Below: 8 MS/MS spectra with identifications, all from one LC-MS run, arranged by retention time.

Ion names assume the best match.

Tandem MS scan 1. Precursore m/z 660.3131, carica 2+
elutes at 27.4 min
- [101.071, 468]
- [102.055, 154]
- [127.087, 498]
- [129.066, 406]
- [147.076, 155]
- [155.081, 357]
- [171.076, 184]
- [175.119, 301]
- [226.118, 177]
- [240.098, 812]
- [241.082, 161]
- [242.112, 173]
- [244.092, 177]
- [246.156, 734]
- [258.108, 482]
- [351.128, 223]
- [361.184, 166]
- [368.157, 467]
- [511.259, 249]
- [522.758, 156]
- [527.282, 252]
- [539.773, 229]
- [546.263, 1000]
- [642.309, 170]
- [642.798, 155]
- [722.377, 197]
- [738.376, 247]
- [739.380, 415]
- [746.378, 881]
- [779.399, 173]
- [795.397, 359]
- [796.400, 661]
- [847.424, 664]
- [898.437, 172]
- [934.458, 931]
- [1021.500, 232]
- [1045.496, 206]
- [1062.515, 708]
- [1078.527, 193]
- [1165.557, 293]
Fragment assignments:
ion	m/z
immonium Q	101.071
a1	102.055
y1	175.119
b2-H2O	240.098
b2-NH3	241.082
internal-QD	244.092
y2	246.156
b2	258.108
y3	361.184
b3-H2O	368.157
y10-H2O 2+	522.758
y5	546.263
y7	746.378
y8	847.424
y9	934.458
y10-NH3	1045.496
y10	1062.515
ID: EQQSTSLGQDAR
Confidence: very strong
Chemical formula: C51H86N18O23
Error: +0.2 ppm

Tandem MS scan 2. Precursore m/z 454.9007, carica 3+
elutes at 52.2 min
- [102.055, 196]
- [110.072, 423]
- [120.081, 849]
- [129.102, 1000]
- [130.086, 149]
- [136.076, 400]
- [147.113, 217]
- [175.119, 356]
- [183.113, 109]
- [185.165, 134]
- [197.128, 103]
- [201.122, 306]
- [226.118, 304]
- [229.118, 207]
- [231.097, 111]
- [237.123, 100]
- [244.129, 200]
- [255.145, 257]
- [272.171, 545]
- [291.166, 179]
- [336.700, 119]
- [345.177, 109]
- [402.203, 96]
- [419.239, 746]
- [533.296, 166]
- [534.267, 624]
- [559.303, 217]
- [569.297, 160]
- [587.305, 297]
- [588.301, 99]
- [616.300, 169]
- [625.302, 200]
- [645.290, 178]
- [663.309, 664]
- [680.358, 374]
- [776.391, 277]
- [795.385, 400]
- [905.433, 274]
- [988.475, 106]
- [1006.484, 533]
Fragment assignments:
ion	m/z
immonium E	102.055
immonium F	120.081
y1	175.119
a2	201.122
b2	229.118
internal-TE	231.097
internal-N(deam)K	244.129
y2-NH3	255.145
y2	272.171
internal-N(deam)KT	345.177
y3	419.239
y4	534.267
b5-H2O	569.297
b5	587.305
y10-H2O 2+	616.300
y10 2+	625.302
y5	663.309
y6	776.391
y7	905.433
y8-H2O	988.475
y8	1006.484
ID: IN(deam)KTEIEDFPR
Confidence: very strong
Chemical formula: C60H95N15O21
Error: -1.8 ppm

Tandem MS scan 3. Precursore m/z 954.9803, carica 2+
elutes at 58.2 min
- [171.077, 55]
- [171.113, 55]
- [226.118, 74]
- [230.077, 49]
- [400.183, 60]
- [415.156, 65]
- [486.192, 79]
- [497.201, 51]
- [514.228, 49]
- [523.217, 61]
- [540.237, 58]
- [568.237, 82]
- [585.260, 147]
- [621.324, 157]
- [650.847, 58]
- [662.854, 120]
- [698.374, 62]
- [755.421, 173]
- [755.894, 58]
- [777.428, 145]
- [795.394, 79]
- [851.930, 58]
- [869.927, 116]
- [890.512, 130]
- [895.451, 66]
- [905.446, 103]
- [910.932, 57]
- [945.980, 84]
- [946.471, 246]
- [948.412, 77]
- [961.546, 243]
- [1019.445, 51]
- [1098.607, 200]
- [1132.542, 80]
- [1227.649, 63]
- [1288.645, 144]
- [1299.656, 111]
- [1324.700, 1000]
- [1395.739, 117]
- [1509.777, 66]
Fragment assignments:
ion	m/z
b2	171.113
internal-ND	230.077
b4	400.183
internal-ANDN	415.156
b5-NH3	497.201
b5	514.228
b6-NH3	568.237
b6	585.260
y6	621.324
y12 2+	662.854
y13 2+	698.374
y7	777.428
b15 2+	795.394
b16 2+	851.930
y16 2+	869.927
y8	890.512
b17 2+	895.451
y17 2+	905.446
parent-H2O 2+	945.980
parent-NH3 2+	946.471
b9	948.412
y9	961.546
b10	1019.445
y10	1098.607
b11	1132.542
y11	1227.649
b12	1288.645
y12	1324.700
y13	1395.739
y14	1509.777
ID: VANDNAPEHALRPGFLST
Confidence: very strong
Chemical formula: C83H129N25O27
Error: -1.5 ppm

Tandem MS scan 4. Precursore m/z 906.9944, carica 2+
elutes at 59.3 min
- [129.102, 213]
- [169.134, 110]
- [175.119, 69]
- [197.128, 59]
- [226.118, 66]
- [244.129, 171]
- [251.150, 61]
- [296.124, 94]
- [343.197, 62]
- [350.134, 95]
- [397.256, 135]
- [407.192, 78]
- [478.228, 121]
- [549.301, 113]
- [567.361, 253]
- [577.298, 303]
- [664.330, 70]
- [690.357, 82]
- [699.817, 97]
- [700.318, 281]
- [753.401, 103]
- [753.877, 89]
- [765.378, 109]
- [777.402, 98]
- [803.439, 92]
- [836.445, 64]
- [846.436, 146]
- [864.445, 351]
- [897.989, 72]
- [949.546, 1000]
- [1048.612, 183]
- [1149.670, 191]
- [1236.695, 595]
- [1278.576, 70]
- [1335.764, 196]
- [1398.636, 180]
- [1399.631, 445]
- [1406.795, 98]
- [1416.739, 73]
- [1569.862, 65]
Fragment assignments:
ion	m/z
y1-H2O	129.102
internal-VP-CO	169.134
internal-VP	197.128
b2-H2O	226.118
b2	244.129
internal-LH	251.150
internal-DYA	350.134
y3	397.256
b3	407.192
b4	478.228
a5	549.301
y5	567.361
b5	577.298
b6	664.330
b7	765.378
b15 2+	777.402
a8	836.445
b8-H2O	846.436
b8	864.445
parent-H2O 2+	897.989
y9	949.546
y10	1048.612
y11	1149.670
y12	1236.695
y13	1335.764
y14	1406.795
b14	1416.739
y15	1569.862
ID: KDYAVSTVPVADGLHLK
Confidence: very strong
Chemical formula: C82H133N21O25
Error: -2.2 ppm

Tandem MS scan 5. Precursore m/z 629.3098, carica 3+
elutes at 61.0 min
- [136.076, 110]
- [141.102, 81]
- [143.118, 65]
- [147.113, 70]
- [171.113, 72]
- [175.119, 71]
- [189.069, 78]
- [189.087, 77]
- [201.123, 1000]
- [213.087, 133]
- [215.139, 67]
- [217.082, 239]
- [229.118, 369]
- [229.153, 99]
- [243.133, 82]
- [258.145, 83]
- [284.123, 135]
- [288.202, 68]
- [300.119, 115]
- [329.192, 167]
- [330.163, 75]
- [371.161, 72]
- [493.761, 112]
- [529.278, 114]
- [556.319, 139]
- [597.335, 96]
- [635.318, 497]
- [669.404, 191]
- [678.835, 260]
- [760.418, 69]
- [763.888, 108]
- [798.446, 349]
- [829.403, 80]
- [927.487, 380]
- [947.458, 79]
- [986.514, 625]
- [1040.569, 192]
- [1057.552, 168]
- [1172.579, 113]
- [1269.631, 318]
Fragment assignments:
ion	m/z
internal-GL-CO	143.118
y1	147.113
internal-GL	171.113
internal-MG	189.069
a2	201.123
internal-PD	213.087
b2	229.118
internal-GLS	258.145
internal-PDA	284.123
internal-SPD	300.119
y9 2+	493.761
y10 2+	529.278
y12 2+	635.318
y13 2+	678.835
y7	760.418
y15 2+	763.888
y16 2+	829.403
y9	986.514
y10	1057.552
y11	1172.579
y12	1269.631
ID: DLMGLSPDAPEDEAGIKK
Confidence: very strong
Chemical formula: C80H132N20O30S
Error: -3.3 ppm

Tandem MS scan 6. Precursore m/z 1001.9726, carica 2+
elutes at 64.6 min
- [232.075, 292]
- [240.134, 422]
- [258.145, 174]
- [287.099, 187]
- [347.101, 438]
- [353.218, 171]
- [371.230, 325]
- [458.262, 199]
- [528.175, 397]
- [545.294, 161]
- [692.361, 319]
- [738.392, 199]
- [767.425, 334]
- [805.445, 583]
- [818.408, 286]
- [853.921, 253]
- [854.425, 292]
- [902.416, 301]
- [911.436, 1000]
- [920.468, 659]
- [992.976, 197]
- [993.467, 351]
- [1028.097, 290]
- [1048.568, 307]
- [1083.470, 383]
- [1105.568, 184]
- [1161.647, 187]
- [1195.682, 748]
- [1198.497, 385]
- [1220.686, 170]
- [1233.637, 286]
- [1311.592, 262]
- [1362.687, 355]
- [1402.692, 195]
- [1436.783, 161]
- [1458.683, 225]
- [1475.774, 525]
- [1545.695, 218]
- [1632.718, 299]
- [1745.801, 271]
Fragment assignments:
ion	m/z
internal-C(cam)A	232.075
b2-H2O	240.134
b2	258.145
internal-C(cam)AD	347.101
b3-H2O	353.218
b3	371.230
b4	458.262
y4	528.175
b5	545.294
b6	692.361
b13 2+	738.392
b7	805.445
b14 2+	818.408
b15 2+	853.921
b15 2+ M+1	854.425
b16 2+	911.436
b8	920.468
parent-H2O 2+	992.976
parent-NH3 2+	993.467
b9	1048.568
y9	1083.470
y10	1198.497
b11	1233.637
y11	1311.592
b12	1362.687
b13	1475.774
y13	1545.695
y14	1632.718
y15	1745.801
ID: KELSSFIDKGQELC(cam)ADY
Confidence: very strong
Chemical formula: C87H135N21O31S
Error: -2.4 ppm

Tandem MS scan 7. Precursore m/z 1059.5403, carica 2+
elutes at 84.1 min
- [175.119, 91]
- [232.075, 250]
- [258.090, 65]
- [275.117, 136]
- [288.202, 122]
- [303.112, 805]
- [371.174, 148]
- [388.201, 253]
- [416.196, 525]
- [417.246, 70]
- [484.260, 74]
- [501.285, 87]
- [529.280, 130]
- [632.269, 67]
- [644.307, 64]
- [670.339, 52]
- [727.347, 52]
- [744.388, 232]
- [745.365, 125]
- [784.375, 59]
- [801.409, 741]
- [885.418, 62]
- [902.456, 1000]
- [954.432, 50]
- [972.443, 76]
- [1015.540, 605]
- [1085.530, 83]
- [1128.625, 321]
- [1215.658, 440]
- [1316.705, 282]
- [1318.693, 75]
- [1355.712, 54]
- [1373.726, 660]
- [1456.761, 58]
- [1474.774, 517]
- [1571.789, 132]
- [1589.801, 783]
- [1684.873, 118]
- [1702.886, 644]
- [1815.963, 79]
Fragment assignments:
ion	m/z
y1	175.119
b2	232.075
a3	275.117
y2	288.202
b3	303.112
a4	388.201
b4	416.196
y3	417.246
a5	501.285
b5	529.280
b6	644.307
b7-H2O	727.347
y6	744.388
y7	801.409
b9-H2O	885.418
y8	902.456
b10-H2O	972.443
y9	1015.540
b11-H2O	1085.530
y10	1128.625
y11	1215.658
y12	1316.705
y13-H2O	1355.712
y13	1373.726
y14-H2O	1456.761
y14	1474.774
y15-H2O	1571.789
y15	1589.801
y16-H2O	1684.873
y16	1702.886
y17	1815.963
ID: C(cam)AAILDTGTSLITGPTEEIR
Confidence: very strong
Chemical formula: C89H152N24O33S
Error: -0.7 ppm

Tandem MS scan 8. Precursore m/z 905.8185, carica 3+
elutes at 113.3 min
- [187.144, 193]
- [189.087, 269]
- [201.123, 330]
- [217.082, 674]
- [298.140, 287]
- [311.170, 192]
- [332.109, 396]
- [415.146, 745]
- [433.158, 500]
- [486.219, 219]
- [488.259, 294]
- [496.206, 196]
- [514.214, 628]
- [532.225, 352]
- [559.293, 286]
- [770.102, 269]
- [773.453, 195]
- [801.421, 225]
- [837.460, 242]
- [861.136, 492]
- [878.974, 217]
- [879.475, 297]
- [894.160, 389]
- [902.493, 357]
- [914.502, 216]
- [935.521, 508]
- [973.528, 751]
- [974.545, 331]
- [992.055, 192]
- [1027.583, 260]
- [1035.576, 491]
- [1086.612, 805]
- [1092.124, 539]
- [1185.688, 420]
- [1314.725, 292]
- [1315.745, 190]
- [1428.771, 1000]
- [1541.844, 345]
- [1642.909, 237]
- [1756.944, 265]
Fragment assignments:
ion	m/z
a2	189.087
internal-TV	201.123
b2	217.082
b3	332.109
b4-H2O	415.146
b4	433.158
internal-ENLE	486.219
b5-H2O	514.214
b5	532.225
y7	773.453
y16 2+	878.974
y16 2+ M+1	879.475
y8	902.493
y17 2+	935.521
y9	973.528
y18 2+	992.055
y19 2+	1035.576
y10	1086.612
y20 2+	1092.124
y11	1185.688
y12	1314.725
y13	1428.771
y14	1541.844
y15	1642.909
y16	1756.944
ID: SEDTVISILNTINEVIAENLEAAKK as its M+1 isotope
Confidence: strong
Chemical formula: C117H200N30O43

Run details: Species: Homo sapiens. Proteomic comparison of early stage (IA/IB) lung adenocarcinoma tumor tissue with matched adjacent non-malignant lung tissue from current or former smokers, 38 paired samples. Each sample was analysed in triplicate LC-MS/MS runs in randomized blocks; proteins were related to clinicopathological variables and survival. Sample details: material: lung tissue; clinical group: lung adenocarcinoma tumor; method: nanoLC-MS/MS, Q Exactive Plus, data-dependent, label-free. The fragments were produced by HCD.